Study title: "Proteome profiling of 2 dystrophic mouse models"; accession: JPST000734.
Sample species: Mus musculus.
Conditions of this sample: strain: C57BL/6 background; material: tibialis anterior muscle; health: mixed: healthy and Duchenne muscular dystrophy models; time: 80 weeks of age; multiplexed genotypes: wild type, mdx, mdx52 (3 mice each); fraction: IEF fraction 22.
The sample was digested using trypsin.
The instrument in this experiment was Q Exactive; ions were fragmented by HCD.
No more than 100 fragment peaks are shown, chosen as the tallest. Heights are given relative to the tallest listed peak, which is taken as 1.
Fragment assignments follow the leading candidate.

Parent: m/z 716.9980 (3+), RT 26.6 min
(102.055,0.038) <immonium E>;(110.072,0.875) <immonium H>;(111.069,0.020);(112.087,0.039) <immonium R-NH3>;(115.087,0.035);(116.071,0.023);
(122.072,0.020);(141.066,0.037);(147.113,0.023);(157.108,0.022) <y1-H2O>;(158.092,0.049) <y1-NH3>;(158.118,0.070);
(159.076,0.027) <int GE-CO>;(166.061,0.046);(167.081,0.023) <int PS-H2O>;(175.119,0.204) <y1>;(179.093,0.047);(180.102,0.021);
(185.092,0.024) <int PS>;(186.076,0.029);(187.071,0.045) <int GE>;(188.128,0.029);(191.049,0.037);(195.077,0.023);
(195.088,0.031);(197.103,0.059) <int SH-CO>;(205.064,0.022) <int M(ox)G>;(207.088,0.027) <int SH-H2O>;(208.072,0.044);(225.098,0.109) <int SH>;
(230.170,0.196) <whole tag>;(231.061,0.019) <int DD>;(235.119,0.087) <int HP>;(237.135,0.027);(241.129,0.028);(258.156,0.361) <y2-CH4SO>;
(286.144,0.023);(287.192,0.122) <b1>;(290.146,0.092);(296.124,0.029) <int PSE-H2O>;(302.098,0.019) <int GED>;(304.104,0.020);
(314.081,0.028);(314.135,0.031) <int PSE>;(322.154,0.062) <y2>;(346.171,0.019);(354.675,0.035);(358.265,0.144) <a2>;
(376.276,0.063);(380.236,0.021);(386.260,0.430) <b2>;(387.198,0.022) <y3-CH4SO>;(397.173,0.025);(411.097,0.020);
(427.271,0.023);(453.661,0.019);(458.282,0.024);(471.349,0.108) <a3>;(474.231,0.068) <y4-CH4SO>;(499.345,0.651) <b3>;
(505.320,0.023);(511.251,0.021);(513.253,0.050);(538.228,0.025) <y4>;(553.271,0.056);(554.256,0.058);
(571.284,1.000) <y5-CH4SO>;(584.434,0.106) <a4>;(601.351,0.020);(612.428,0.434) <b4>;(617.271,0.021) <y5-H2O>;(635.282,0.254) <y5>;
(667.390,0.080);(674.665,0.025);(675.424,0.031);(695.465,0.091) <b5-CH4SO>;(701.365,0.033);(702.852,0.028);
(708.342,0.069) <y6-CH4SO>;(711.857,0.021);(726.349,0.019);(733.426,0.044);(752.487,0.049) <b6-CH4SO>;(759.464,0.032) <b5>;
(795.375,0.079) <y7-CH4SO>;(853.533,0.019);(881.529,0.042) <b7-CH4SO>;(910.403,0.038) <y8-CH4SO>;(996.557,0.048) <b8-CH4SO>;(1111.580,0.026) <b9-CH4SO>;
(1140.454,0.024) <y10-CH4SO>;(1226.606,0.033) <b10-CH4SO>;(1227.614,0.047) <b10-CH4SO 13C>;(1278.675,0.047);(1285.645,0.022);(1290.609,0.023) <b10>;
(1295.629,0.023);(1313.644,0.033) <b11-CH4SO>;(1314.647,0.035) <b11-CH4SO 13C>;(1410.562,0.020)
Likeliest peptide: (tmt)-GVIIM(ox)GEDDDSHPSEM(ox)R
Est. probability: 99%
Could also be: none in contention
PTMs: a TMT 6/10/11-plex tag on the N-terminus, oxidation on M5 and oxidation on M16
Formula: C84[13C]4H142N23[15N]O34S2
Calculated monoisotopic mass: 2147.9666 Da
Backbone bonds with an ion: 10 of 16
Protein: PITH domain-containing protein 1 (Pithd1, Q8BWR2)
Protein positions: 90-106
Residues whose order the peaks leave open: G6-D10, S11-H12, S14-E15